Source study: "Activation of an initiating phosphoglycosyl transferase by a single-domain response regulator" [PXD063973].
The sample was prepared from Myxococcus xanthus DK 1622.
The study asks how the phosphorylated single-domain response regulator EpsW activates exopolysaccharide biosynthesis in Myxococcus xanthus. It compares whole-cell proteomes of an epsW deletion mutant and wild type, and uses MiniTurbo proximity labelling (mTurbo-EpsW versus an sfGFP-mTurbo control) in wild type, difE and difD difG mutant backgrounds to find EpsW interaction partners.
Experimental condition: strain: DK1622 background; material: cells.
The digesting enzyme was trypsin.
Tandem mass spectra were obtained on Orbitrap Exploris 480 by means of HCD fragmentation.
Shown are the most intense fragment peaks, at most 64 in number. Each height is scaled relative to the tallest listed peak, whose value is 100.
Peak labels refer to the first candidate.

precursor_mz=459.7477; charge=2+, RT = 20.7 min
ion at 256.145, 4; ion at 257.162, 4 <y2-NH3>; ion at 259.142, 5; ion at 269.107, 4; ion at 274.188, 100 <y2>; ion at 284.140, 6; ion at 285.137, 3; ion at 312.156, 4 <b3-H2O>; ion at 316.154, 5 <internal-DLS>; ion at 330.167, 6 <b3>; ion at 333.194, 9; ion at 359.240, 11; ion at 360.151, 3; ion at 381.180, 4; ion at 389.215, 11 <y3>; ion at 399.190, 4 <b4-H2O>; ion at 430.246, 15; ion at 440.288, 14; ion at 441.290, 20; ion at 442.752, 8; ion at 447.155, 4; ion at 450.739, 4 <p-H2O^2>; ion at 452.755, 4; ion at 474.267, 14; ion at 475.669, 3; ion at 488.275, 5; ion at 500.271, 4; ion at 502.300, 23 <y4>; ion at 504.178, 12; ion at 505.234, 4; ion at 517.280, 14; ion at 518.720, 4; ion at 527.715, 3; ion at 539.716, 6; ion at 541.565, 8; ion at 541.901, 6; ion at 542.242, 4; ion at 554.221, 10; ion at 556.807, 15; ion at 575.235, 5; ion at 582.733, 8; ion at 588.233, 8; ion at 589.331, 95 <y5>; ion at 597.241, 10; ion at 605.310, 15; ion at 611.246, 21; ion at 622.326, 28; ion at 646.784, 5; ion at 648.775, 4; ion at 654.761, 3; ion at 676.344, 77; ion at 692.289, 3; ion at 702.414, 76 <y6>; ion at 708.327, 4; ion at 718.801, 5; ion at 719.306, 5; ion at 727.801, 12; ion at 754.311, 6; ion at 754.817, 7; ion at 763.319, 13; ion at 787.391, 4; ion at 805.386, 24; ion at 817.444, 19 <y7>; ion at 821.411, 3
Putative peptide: TDLSLDVR (prob. 99%)
Theoretical neutral mass: 917.4818 Da
Mass error: -1.0 ppm
Cleavages seen: 6 of 7
Protein's organism: Myxococcus xanthus
Precursor neutral mass: 917.481 Da
Order taken from the database: V7-R8